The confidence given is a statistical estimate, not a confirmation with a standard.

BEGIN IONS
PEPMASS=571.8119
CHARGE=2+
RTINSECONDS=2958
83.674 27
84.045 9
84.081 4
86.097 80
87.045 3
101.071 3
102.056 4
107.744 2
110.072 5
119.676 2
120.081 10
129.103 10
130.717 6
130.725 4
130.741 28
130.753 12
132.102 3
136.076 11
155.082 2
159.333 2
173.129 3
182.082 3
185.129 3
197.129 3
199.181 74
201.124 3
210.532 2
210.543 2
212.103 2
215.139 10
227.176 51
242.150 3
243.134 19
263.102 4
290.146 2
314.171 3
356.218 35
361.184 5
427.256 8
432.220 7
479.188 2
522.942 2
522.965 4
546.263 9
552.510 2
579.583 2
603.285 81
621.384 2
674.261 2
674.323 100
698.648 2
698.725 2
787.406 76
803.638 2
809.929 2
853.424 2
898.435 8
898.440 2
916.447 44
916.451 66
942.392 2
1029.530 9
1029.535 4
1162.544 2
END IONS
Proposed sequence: ILELAGNAARD - confident, 99%
Chemical formula: C48H83N15O17
Calculated monoisotopic mass: 1141.6091 Da
Precursor error: +0.1 ppm
Intensity explained: 71%
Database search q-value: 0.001
Stretches of unproven order: R10-D11
Interpreted peaks: 84.045 (E-H2O immonium); 86.097 (L/I immonium); 102.056 (E immonium); 185.129 (internal-LA); 199.181 (a2); 215.139 (internal-LE-CO); 227.176 (b2); 242.150 (internal-LAG); 243.134 (internal-LE); 290.146 (y2); 314.171 (internal-ELA); 356.218 (b3); 361.184 (y3); 427.256 (internal-LELA); 432.220 (y4); 546.263 (y5); 603.285 (y6); 674.323 (y7); 787.406 (y8); 898.435 (y9-H2O); 916.447 (y9); 1029.535 (y10)

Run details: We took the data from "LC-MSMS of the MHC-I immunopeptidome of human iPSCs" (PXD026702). The specimen is from Homo sapiens. The workflow contained no protease digestion step. Data were collected on Q Exactive HF.